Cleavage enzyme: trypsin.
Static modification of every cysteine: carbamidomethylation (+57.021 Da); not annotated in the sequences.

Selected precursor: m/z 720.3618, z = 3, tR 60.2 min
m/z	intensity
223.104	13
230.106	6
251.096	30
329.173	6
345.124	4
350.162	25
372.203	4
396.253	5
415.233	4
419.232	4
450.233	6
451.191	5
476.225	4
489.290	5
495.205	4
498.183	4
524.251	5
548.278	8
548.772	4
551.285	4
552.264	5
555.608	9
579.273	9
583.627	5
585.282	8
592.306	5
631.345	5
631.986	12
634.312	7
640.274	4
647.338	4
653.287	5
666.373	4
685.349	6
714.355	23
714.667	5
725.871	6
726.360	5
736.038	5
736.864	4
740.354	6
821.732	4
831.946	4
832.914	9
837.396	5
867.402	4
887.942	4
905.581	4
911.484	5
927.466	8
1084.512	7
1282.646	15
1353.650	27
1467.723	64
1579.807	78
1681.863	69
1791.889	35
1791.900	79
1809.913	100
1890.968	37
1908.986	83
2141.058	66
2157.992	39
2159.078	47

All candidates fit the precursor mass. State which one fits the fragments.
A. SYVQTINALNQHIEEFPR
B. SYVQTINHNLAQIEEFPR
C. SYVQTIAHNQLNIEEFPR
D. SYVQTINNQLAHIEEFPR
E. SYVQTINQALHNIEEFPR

Answer: A (SYVQTINALNQHIEEFPR). The matched b and y ions number 11 for A, 8 for B, 8 for C, 9 for D and 8 for E.

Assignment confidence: near certain, 99%
Identified fragments:
  223.104 a2
  419.232 y3
  548.278 y4
  579.273 b5
  585.282 y9(2+)
  685.349 b12(2+)
  714.355 precursor-18(3+)
  832.914 y14-17(2+)
  927.466 y7
  1282.646 y10
  1467.723 y12
  1681.863 y14
  1791.900 y15-18
  1809.913 y15
  1890.968 y16-18
  1908.986 y16
  2159.078 precursor